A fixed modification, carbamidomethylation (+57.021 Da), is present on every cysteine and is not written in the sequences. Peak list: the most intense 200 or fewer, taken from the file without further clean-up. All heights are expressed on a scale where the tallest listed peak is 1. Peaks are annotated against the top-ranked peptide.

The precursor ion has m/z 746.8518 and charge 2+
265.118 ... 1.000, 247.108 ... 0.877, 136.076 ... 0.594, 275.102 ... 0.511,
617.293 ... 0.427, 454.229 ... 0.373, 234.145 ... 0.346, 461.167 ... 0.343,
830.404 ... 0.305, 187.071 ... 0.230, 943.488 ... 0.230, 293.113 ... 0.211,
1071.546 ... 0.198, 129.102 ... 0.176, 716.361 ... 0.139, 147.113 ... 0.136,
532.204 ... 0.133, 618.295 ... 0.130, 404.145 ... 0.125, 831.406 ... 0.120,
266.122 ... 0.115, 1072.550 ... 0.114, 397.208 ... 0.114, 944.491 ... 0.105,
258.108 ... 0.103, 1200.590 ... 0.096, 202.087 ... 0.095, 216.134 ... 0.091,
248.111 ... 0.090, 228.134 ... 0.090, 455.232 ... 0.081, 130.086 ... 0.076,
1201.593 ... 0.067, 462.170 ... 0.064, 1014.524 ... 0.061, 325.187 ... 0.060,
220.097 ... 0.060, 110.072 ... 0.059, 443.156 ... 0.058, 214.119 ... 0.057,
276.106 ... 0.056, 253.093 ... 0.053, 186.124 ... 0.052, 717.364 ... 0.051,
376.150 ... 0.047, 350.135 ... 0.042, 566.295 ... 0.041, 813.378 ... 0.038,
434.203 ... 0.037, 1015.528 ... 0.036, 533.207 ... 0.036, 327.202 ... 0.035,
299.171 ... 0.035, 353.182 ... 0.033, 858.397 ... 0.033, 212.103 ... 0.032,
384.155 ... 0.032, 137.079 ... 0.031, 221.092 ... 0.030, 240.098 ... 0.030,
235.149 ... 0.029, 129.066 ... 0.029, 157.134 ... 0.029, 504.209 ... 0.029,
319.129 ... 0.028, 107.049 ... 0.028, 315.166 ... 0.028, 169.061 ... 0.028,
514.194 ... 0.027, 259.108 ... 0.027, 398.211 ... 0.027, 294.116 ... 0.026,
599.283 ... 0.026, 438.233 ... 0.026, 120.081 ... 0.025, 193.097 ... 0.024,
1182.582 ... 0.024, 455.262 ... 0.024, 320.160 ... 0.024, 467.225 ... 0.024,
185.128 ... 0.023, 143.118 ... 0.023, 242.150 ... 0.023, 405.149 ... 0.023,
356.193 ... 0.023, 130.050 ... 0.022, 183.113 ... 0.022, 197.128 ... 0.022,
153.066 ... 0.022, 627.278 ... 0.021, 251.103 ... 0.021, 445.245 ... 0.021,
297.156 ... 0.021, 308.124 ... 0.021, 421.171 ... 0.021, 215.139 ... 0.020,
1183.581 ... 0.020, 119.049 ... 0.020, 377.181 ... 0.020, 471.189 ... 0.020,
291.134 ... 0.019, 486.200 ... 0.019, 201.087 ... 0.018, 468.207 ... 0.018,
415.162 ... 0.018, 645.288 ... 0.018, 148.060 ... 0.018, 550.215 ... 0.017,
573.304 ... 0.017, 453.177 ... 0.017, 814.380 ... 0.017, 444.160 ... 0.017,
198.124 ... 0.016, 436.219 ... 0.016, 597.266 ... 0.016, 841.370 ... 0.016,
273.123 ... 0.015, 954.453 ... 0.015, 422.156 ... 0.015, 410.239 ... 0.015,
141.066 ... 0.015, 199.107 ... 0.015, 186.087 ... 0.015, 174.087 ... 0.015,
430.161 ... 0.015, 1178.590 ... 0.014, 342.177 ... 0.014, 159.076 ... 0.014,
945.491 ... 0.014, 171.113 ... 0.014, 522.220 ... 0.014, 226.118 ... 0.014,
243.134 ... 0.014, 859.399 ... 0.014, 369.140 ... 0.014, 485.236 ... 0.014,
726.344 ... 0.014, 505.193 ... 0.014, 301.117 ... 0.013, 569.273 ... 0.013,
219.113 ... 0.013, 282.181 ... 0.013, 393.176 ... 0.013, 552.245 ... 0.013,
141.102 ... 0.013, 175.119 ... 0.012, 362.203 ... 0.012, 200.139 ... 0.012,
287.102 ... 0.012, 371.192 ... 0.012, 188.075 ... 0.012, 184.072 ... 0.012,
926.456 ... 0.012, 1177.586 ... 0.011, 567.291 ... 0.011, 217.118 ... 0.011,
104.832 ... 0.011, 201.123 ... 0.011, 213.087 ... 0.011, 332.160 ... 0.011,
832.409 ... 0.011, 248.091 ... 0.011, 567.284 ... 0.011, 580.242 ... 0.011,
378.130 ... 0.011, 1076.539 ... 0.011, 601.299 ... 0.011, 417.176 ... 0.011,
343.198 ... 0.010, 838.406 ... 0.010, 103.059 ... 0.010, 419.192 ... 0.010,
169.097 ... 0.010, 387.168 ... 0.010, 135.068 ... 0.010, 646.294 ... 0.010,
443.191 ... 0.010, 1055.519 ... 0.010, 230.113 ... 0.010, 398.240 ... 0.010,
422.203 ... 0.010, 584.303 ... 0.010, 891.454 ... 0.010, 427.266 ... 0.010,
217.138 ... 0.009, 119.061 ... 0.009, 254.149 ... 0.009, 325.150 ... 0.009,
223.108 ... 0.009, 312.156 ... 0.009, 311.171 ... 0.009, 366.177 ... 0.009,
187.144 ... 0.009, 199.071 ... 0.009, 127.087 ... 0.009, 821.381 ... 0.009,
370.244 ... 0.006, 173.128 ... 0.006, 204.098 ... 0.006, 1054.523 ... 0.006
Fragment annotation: 147.113 (y1 +K) | 234.145 (y2 +S) | 397.208 (y3 +Y) | 454.229 (y4 +G) | 617.293 (y5 +Y) | 716.361 (y6 +V) | 830.404 (y7 +N) | 943.488 (y8 +L) | 1014.524 (y9 +A) | 1071.546 (y10 +G) | 1200.590 (y11 +E) | 293.113 (b2 +EY) | 422.156 (b3 +E) | 550.215 (b5 +GA) | 129.102 (y1-H2O) | 130.086 (y1-NH3) | 216.134 (y2-H2O) | 217.118 (y2-NH3) | 436.219 (y4-H2O) | 599.283 (y5-H2O) | 813.378 (y7-NH3) | 926.456 (y8-NH3) | 1054.523 (y10-NH3) | 1182.582 (y11-H2O) | 275.102 (b2-H2O) | 404.145 (b3-H2O) | 461.167 (b4-H2O) | 532.204 (b5-H2O) | 645.288 (b6-H2O) | 858.397 (b8-H2O) | 265.118 (a2) | 522.220 (a5) | 129.066 (GA internal) | 157.134 (AL-CO internal) | 159.076 (EG-CO internal) | 169.061 (EG-H2O internal) | 185.128 (AL internal) | 186.124 (NV-CO internal) | 187.071 (EG internal) | 193.097 (YG-CO internal) | 200.139 (LN-CO internal) | 214.119 (NV internal) | 221.092 (YG internal) | 223.108 (YS-CO internal) | 228.134 (LN internal) | 240.098 (EGA-H2O internal) | 242.150 (GAL internal) | 251.103 (YS internal) | 258.108 (EGA internal) | 299.171 (ALN internal) | 308.124 (GYS internal) | 320.160 (VYG internal) | 327.202 (LNV internal) | 350.135 (YEG internal) | 356.193 (GALN internal) | 371.192 (EGAL internal) | 377.181 (NVY internal) | 384.155 (YGY internal) | 398.240 (ALNV internal) | 421.171 (YEGA internal) | 434.203 (NVYG internal) | 471.189 (YGYS internal) | 136.076 (immonium Y) | 137.079 (immonium Y M+1) | 188.075 (EG internal M+1) | 217.138 (y2-H2O M+1) | 235.149 (y2 M+1) | 266.122 (a2 M+1) | 276.106 (b2-H2O M+1) | 294.116 (b2 M+1) | 398.211 (y3 M+1) | 405.149 (b3-H2O M+1) | 455.232 (y4 M+1) | 462.170 (b4-H2O M+1) | 533.207 (b5-H2O M+1) | 618.295 (y5 M+1) | 646.294 (b6-H2O M+1) | 717.364 (y6 M+1) | 814.380 (y7-NH3 M+1) | 831.406 (y7 M+1) | 832.409 (y7 M+2) | 859.399 (b8-H2O M+1) | 944.491 (y8 M+1) | 945.491 (y8 M+2) | 1015.528 (y9 M+1) | 1072.550 (y10 M+1) | 1183.581 (y11-H2O M+1) | 1201.593 (y11 M+1)
Best match: EYEGALNVYGYSK (prob. 99%)
Theoretical neutral mass: 1491.6882 Da
Precursor error: +0.6 ppm
Matched intensity: 74%
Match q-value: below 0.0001
Taxon: Aliivibrio salmonicida
Precursor neutral mass: 1491.689 Da
Order taken from the database: E1-Y2

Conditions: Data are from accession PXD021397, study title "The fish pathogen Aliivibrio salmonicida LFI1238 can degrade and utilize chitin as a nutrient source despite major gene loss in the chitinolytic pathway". The sample material stems from Aliivibrio salmonicida LFI1238. The peptides come from proteins digested with trypsin. Precursors were fragmented using HCD; instrument: Q Exactive.